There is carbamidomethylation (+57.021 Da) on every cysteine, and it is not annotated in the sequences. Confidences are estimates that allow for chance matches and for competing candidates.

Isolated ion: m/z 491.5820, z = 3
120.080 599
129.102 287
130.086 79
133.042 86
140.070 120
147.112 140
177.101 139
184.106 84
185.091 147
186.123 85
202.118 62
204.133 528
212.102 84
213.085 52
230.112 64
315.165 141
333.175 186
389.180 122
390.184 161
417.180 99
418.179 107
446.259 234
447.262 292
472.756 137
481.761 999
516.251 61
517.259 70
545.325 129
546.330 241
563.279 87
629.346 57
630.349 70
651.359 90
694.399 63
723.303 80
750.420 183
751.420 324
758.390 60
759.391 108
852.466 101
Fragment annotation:
Imm-F	120.080
y2	204.133
y1-H2O	129.102
b7	750.420
y1	147.112
b6	651.359
y7	563.279
Imm-C(cam)	133.042
y2-H2O	186.123
y8	723.303
y1-NH3	130.086
Proposed sequence: HPFVIGVCGGSASGK (0.90)
Elemental formula: C64H101N19O19S
Calculated monoisotopic mass: 1471.7242 Da
Cleavages seen: 5 of 14
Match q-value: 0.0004
Protein match: Uridine kinase (CELE_F19B6.1, H2L2A8)
Measured neutral mass: 1471.724 Da
Order taken from the database: H1-G6, G9-S13

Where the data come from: The origin of the sample is Caenorhabditis elegans. Recorded for this sample: material: embryos; treatment: heat stress (26 °C); extract: GFP-Trap immunoprecipitation. Enzyme: trypsin. Run on Orbitrap Exploris 480, fragmented with HCD.